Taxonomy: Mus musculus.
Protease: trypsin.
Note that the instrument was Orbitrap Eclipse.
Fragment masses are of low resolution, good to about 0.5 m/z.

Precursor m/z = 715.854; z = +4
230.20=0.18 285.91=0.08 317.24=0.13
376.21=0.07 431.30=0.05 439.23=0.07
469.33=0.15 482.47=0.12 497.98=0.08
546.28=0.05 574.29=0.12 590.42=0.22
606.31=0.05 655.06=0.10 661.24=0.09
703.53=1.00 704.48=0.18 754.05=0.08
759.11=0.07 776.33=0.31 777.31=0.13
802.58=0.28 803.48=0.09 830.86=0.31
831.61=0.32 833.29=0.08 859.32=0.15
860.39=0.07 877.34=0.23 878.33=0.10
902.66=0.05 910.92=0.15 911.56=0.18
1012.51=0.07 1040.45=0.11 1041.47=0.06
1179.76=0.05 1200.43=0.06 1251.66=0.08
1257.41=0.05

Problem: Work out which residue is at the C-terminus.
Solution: Lysine (K)

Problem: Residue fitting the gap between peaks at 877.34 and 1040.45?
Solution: Taking the difference yields 163.11, in agreement with tyrosine (Y), residue mass 163.06.

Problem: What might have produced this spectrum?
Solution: [TMT6plex]-SPC[Carbamidomethyl]SDTYC[Carbamidomethyl]GPTPESEK[TMT6plex]ETK[TMT6plex]
Posterior probability: 99%
Alternatives: none in contention

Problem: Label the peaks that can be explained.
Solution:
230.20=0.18 [?] 285.91=0.08 [?] 317.24=0.13 [b1]
376.21=0.07 [y1] 431.30=0.05 [?] 439.23=0.07 [b6^2]
469.33=0.15 [?] 482.47=0.12 [y4^2] 497.98=0.08 [?]
546.28=0.05 [a3] 574.29=0.12 [b3] 590.42=0.22 [y6^2]
606.31=0.05 [y3] 655.06=0.10 [y7^2] 661.24=0.09 [b4]
703.53=1.00 [y8^2] 704.48=0.18 [?] 754.05=0.08 [y9^2]
759.11=0.07 [?] 776.33=0.31 [b5] 777.31=0.13 [b5+i]
802.58=0.28 [y10^2] 803.48=0.09 [?] 830.86=0.31 [y11^2]
831.61=0.32 [?] 833.29=0.08 [?] 859.32=0.15 [b6-18]
860.39=0.07 [b6-18+i] 877.34=0.23 [b6] 878.33=0.10 [b6+i]
902.66=0.05 [?] 910.92=0.15 [y12^2] 911.56=0.18 [?]
1012.51=0.07 [a7] 1040.45=0.11 [b7] 1041.47=0.06 [b7+i]
1179.76=0.05 [y6] 1200.43=0.06 [b8] 1251.66=0.08 [?]
1257.41=0.05 [b9]